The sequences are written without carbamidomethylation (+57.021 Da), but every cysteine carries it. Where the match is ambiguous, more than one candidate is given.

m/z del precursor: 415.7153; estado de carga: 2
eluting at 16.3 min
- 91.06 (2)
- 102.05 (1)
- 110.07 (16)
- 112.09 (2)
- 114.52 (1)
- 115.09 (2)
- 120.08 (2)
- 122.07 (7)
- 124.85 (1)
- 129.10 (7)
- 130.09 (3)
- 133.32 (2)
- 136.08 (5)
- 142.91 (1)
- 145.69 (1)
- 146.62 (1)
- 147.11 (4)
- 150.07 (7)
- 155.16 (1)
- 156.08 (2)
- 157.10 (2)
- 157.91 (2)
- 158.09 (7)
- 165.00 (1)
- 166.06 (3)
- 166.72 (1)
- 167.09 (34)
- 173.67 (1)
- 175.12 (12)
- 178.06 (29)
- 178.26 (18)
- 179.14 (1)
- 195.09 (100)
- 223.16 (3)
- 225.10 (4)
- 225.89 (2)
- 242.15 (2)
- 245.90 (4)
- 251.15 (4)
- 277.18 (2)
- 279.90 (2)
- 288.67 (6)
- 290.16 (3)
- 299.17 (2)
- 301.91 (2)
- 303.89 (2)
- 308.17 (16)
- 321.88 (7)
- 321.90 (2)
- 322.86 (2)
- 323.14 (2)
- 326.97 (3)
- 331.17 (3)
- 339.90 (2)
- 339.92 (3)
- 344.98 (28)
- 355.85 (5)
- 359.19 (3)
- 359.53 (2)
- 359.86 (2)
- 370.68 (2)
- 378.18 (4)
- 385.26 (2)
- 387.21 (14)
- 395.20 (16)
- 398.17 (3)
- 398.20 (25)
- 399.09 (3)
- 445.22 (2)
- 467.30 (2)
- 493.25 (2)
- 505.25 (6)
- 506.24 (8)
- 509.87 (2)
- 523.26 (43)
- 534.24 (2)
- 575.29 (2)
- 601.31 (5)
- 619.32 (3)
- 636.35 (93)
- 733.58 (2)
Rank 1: GHLQGYR (confident)
Modified residues: none | Elemental formula: C36H55N13O10 | Calculated mass: 829.4195 Da | Precursor error: -4.1 ppm | Explained intensity: 62% | Bonds covered: 6 of 6 | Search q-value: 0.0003 | Protein match: Neuronal cell adhesion molecule (NRCAM, A0A2I3LP58) | Protein positions: 876-882
Interpreted peaks: [(175.12, "y1"), (395.20, "y3"), (523.26, "y4"), (636.35, "y5"), (387.21, "y6²⁺"), (195.09, "b2"), (308.17, "b3"), (493.25, "b5"), (158.09, "y1-NH3"), (378.18, "y3-NH3"), (505.25, "y4-H2O"), (506.24, "y4-NH3"), (619.32, "y5-NH3"), (290.16, "b3-H2O"), (167.09, "a2"), (223.16, "internal HL-CO"), (242.15, "internal LQ"), (251.15, "internal HL"), (299.17, "internal LQG"), (110.07, "imm(H)"), (112.09, "imm(R-NH3)"), (136.08, "imm(Y)")]

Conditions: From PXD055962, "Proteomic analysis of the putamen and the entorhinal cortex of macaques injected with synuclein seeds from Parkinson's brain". Conditions of this sample: organism: Papio (baboon). Proteolytic enzyme: trypsin. Instrument: Orbitrap Fusion Lumos (fragmentation by HCD).